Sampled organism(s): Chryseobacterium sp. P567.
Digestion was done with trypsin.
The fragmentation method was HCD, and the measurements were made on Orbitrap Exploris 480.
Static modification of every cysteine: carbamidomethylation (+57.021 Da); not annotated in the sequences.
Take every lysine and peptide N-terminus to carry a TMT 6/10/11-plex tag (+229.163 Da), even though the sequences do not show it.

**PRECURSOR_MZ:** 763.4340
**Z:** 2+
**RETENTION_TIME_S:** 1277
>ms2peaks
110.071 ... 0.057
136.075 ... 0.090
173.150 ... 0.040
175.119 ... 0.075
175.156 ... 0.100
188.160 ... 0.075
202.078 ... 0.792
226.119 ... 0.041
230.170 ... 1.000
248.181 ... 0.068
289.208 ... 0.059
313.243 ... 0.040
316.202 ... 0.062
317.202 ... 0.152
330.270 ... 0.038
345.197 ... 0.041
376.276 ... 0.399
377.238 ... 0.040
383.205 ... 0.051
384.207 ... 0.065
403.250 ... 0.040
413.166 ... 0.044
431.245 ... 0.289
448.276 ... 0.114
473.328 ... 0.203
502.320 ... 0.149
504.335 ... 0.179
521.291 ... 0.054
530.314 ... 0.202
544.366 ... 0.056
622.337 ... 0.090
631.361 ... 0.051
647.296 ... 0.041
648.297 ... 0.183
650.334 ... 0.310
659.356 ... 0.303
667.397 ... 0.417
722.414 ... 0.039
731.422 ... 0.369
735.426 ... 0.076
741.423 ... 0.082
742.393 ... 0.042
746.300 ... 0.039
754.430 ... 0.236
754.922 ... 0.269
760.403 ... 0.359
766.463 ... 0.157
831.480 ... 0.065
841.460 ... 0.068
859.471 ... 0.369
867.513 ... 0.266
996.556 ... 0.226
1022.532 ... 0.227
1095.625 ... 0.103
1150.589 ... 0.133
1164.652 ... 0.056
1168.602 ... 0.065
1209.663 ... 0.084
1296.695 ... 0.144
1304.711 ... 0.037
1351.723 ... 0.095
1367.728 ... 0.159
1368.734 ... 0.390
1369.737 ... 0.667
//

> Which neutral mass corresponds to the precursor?
The m/z less the proton mass (1.00728), all multiplied by 2, is 1524.853 Da.

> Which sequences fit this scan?
SNVETVYQK
Confidence: very strong

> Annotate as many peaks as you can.
230.170 = tag ion | 667.397 = y3 | 376.276 = y1 | 859.471 = b6 | 760.403 = b5 | 659.356 = b4 | 431.245 = b2 | 754.922 = precursor-NH3^2 | 867.513 = y5 | 754.430 = precursor-H2O^2 | 1022.532 = b7 | 996.556 = y6 | 530.314 = b3 | 504.335 = y2 | 766.463 = y4 | 317.202 = b1 | 502.320 = a3 | 1150.589 = b8 | 1095.625 = y7 | 136.075 = imm(Y) | 1209.663 = y8 | 841.460 = b6-H2O | 831.480 = a6 | 289.208 = a1 | 631.361 = a4 | 742.393 = b5-H2O | 403.250 = a2

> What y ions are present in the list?
y1, y2, y3, y4, y5, y6, y7 and y8.

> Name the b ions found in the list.
b1, b2, b3, b4, b5, b6, b7 and b8.

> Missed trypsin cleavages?
Zero.

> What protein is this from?
LemA family protein (EU348_13980, A0A411DPE2, Chryseobacterium indologenes), residues 46 to 54 (shared; other genes: 3).